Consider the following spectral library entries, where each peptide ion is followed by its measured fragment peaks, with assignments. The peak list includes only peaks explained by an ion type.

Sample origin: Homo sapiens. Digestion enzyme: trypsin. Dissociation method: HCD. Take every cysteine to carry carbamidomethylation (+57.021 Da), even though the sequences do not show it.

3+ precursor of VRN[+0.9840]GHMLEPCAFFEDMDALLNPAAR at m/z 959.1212
peak 120.081 138 = immonium F
peak 371.204 169 = b3
peak 405.208 107 = b7^2
peak 414.247 626 = y4
peak 469.729 233 = b8^2
peak 528.289 579 = y5
peak 565.284 118 = b5
peak 598.271 154 = b10^2
peak 633.790 296 = b11^2
peak 634.292 312 = b11^2 13C
peak 641.373 607 = y6
peak 707.324 417 = b12^2
peak 754.458 340 = y7
peak 780.859 148 = b13^2
peak 781.361 161 = b13^2 13C
peak 809.410 303 = b7
peak 825.495 454 = y8
peak 845.380 231 = b14^2
peak 902.894 353 = b15^2
peak 938.453 999 = b8
peak 940.520 517 = y9
peak 969.451 293 = y17^2
peak 1025.928 228 = b17^2
peak 1026.429 363 = b17^2 13C
peak 1061.447 350 = b18^2
peak 1071.562 275 = y10
peak 1117.990 214 = b19^2
peak 1186.590 407 = y11
peak 1231.546 120 = b21^2
peak 1315.633 343 = y12
peak 1413.637 124 = b12
peak 1462.700 266 = y13
Reliability: 0.99